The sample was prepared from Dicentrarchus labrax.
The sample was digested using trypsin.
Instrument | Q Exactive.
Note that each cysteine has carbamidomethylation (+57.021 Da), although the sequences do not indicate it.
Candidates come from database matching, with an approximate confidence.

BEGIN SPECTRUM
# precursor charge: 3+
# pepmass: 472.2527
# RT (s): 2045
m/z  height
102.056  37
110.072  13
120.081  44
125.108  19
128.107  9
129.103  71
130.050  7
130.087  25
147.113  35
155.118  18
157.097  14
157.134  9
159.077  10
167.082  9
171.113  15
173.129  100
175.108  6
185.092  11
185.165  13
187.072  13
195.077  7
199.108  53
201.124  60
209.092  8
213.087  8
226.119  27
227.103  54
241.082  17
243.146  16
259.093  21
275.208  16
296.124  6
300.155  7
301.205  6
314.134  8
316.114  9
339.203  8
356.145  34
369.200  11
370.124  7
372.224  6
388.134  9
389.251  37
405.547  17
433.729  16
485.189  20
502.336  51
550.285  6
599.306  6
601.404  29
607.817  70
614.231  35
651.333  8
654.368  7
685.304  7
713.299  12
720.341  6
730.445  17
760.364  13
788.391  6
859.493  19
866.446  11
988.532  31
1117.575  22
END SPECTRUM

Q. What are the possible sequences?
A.
- LSPEEEEVLNKK: confident

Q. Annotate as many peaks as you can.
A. {"y1 +K": 147.11, "y2 +K": 275.21, "y3 +N": 389.25, "y4 +L": 502.34, "y5 +V": 601.40, "y5++": 301.21, "y6 +E": 730.45, "y7 +E": 859.49, "y8 +E": 988.53, "y9 +E": 1117.58, "y10++ +P": 607.82, "y10+++": 405.55, "y11++ +S": 651.33, "b2 +LS": 201.12, "b6": 685.30, "y1-H2O": 129.10, "y1-NH3": 130.09, "y3-NH3": 372.22, "y9-H2O++": 550.29, "y10-NH3++": 599.31, "a2": 173.13, "int SP-CO": 157.10, "int SP-H2O": 167.08, "int SP": 185.09, "int PE-CO": 199.11, "int PE-H2O": 209.09, "int PE": 227.10, "int EE-H2O": 241.08, "int NK": 243.15, "int EE": 259.09, "int SPE-H2O": 296.12, "int SPE": 314.13, "int PEE": 356.15, "int EEE-H2O": 370.12, "int EEE": 388.13, "int PEEE": 485.19, "int PEEEE": 614.23, "int PEEEEV": 713.30, "E immonium": 102.06}